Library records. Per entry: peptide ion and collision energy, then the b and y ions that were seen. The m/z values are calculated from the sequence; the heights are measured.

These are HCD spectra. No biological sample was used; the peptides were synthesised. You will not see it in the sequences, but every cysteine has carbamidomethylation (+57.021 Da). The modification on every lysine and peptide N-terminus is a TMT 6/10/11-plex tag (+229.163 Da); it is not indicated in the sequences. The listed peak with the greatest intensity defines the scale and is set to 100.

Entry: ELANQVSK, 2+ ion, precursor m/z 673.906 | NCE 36
```text
359.21[100] "b1"
376.28[53] "y1"
463.31[69] "y2"
472.30[53] "b2"
543.33[44] "b3"
562.38[34] "y3"
657.38[44] "b4"
690.43[25] "y4"
785.44[56] "b5"
804.48[50] "y5"
875.51[56] "y6"
884.50[38] "b6"
971.54[12] "b7"
988.60[50] "y7"
```

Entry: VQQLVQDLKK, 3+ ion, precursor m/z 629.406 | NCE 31
```text
329.24[17] "b1"
367.27[3] "y2 2+"
376.28[10] "y1"
423.81[100] "y3 2+"
457.30[6] "b2"
481.33[7] "y4 2+"
545.36[9] "y5 2+"
585.36[8] "b3"
594.89[8] "y6 2+"
651.43[7] "y7 2+"
698.44[9] "b4"
715.46[8] "y8 2+"
733.53[3] "y2"
755.97[9] "b9 2+"
779.49[26] "y9 2+"
797.51[8] "b5"
846.62[3] "y3"
925.57[4] "b6"
961.64[4] "y4"
1040.59[40] "b7"
1089.70[5] "y5"
1188.77[2] "y6"
```

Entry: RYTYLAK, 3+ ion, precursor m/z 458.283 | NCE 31
```text
275.17[7] "b2 2+"
280.70[3] "y3 2+"
325.69[10] "b3 2+"
376.28[59] "y1"
386.27[4] "b1"
407.23[14] "b4 2+"
447.31[100] "y2"
463.77[18] "b5 2+"
499.29[27] "b6 2+"
560.40[55] "y3"
723.46[24] "y4"
813.45[4] "b4"
824.51[23] "y5"
926.53[5] "b5"
997.57[10] "b6"
```